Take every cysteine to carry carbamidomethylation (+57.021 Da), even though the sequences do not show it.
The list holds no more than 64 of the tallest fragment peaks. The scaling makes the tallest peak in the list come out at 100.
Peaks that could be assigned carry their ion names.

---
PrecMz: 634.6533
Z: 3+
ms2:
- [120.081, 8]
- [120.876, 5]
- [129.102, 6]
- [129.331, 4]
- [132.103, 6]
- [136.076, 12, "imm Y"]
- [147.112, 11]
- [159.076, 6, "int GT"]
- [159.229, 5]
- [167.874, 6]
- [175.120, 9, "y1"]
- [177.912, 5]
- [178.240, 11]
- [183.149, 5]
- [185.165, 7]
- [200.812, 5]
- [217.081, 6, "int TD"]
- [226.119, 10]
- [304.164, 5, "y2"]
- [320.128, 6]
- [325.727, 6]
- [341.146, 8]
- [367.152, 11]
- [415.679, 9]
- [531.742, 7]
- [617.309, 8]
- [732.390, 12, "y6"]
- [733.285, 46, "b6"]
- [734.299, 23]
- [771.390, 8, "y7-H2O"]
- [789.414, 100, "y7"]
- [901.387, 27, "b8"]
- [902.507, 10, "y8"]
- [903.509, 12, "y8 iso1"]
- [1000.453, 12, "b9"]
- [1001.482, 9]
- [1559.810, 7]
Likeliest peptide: YPNPM(ox)NPAVIGTDVIER, probable
Mods: oxidation on M5 | Molecular formula: C83H132N22O27S | Intensity explained: 59%

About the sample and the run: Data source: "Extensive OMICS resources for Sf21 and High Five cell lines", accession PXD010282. The study covers Spodoptera frugiperda and Trichoplusia ni. The sample: strain: High Five; material: cells; extract: tryptic peptides, high pH reversed-phase prefractionated; method: MaxQuant Andromeda peak list, HCD FTMS. Protein cleavage by trypsin. Peaks come from MaxQuant's processed lists, in which most multiply charged fragments are given as 1+.